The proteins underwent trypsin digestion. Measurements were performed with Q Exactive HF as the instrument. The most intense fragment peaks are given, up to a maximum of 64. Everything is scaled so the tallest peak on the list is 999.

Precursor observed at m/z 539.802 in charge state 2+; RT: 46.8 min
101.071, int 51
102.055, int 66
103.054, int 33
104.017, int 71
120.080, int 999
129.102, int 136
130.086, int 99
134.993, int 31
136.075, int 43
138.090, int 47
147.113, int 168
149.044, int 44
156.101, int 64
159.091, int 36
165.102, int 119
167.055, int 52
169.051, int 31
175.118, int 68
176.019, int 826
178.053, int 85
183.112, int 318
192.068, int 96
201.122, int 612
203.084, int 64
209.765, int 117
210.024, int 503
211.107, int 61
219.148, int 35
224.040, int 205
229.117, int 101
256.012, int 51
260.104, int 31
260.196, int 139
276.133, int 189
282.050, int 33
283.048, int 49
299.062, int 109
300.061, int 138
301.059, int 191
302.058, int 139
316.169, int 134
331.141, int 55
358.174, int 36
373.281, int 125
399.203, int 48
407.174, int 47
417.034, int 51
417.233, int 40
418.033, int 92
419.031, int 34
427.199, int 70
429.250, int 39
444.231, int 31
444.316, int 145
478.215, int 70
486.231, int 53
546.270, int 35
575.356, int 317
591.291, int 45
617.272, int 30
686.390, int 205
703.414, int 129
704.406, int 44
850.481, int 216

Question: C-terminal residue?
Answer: K, that is, lysine.

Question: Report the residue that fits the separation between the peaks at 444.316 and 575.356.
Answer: The gap amounts to 131.040; the matching residue is methionine (M) at residue mass 131.040.

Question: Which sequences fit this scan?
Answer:
1. EVFQMALLK (0.99)

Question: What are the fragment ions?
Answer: 120.080 (imm. F); 201.122 (a(2)+); 575.356 (y(5)+); 850.481 (y(7)+); 686.390 (y(6)-NH3+); 276.133 (int FQ); 147.113 (y(1)+); 444.316 (y(4)+); 260.196 (y(2)+); 129.102 (y(1)-H2O+); 316.169 (int MAL); 703.414 (y(6)+); 373.281 (y(3)+); 229.117 (b(2)+); 130.086 (y(1)-NH3+); 102.055 (a(1)+); 203.084 (int MA); 211.107 (b(2)-H2O+); 331.141 (int QMA); 486.231 (b(4)-H2O+); 101.071 (imm. Q); 407.174 (int FQM); 417.233 (y(7)-NH3++); 429.250 (int MALL); 358.174 (b(3)-H2O+); 260.104 (int QM); 617.272 (b(5)-H2O+)

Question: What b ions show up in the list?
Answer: b2.